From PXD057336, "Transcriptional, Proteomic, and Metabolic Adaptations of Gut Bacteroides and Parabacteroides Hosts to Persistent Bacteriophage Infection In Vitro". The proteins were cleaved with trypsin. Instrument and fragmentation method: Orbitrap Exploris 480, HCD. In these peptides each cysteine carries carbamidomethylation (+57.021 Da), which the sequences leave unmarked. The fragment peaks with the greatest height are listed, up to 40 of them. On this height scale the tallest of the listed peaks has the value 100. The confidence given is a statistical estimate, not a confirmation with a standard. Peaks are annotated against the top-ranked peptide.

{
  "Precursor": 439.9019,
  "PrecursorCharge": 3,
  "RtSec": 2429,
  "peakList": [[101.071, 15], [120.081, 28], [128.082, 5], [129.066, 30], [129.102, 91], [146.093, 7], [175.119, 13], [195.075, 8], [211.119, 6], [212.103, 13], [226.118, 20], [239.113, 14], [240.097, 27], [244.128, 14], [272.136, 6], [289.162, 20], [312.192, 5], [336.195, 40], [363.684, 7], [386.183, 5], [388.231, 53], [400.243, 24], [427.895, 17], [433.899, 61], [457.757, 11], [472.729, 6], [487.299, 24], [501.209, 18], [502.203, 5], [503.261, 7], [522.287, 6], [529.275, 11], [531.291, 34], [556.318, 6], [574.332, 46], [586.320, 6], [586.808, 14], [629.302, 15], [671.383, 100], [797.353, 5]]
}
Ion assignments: [(175.119, "y(1)"), (289.162, "y(2)"), (388.231, "y(3)"), (487.299, "y(4)"), (574.332, "y(5)"), (671.383, "y(6)"), (336.195, "y(6)(2+)"), (400.243, "y(7)(2+)"), (457.757, "y(8)(2+)"), (531.291, "y(9)(2+)"), (272.136, "y(2)-NH3"), (556.318, "y(5)-H2O"), (522.287, "y(9)-H2O(2+)"), (586.320, "y(10)-H2O(2+)"), (586.808, "y(10)-NH3(2+)"), (239.113, "b(2)-H2O"), (240.097, "b(2)-NH3"), (386.183, "b(3)-H2O"), (501.209, "b(4)-H2O"), (629.302, "b(5)-H2O"), (363.684, "b(6)-H2O(2+)"), (101.071, "a(1)"), (433.899, "precursor-H2O(3+)"), (244.128, "internal DK"), (120.081, "immonium F")]
Possible peptides:
  QQFDKPSVVNR, almost certain
PTMs: none
Chemical formula: C57H92N18O18
Calculated monoisotopic mass: 1316.6837 Da
Precursor error: +0.1 ppm
Bonds covered: 9 of 10
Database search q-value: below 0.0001
Protein match: Small ribosomal subunit protein bS21 (rpsU, A0A3E4L322)
Residues: 36-46
Neutral mass: 1316.684 Da
Order not fixed by the main ion series: none